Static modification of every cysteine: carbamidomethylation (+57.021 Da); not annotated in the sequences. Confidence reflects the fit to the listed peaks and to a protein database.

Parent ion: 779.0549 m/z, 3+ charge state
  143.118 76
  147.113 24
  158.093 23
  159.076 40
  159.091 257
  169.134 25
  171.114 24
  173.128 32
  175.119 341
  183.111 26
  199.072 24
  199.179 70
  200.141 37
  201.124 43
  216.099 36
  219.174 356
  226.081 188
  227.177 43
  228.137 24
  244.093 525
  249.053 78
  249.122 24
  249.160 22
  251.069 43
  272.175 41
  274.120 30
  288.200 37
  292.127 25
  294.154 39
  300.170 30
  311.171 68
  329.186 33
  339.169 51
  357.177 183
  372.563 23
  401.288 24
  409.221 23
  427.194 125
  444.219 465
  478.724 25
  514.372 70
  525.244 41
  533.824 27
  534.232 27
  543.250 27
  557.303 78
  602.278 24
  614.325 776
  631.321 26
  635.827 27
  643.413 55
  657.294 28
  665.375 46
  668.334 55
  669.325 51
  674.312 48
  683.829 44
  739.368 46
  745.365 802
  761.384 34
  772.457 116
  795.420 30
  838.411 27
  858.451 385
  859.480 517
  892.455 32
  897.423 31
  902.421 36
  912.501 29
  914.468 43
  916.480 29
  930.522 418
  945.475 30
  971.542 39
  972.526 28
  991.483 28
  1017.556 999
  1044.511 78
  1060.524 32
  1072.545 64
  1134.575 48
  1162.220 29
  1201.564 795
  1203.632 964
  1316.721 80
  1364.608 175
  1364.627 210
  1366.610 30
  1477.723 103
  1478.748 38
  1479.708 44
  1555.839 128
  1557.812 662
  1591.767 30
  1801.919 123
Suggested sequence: ASFNNPDRAVEYLLMGIPGDR (high)
Formula: C102H159N29O32S
Calculated mass: 2334.1427 Da
Error: +0.1 ppm
Intensity explained: 37%
Bond coverage: 12 of 20
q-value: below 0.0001
Protein match: UV excision repair protein RAD23 homolog B (RAD23B, P54727)
Organism: Homo sapiens
Order not shown by the fragments: A1-S2, F3-N5, P6-D7, A9-E11, P18-D20
Peaks accounted for: y7 = 745.365, b11 = 1201.564, y6 = 614.325, y4 = 444.219, y8 = 858.451, y1 = 175.119, b12 = 1364.627, y4-NH3 = 427.194, y16 = 1801.919, b13 = 1477.723, y5 = 557.303, internal-PDRAVE = 668.334, b12-NH3²⁺ = 674.312, b13²⁺ = 739.368, b2 = 159.076, y9 = 971.542, b8 = 902.421, y16-H2O²⁺ = 892.455, y14²⁺ = 795.420, b5 = 534.232, y1-NH3 = 158.093

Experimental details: The origin of the sample is Homo sapiens. Sample conditions: material: laser-microdissected glomeruli (FFPE kidney biopsy); clinical group: C3 glomerulonephritis. The proteins underwent trypsin digestion.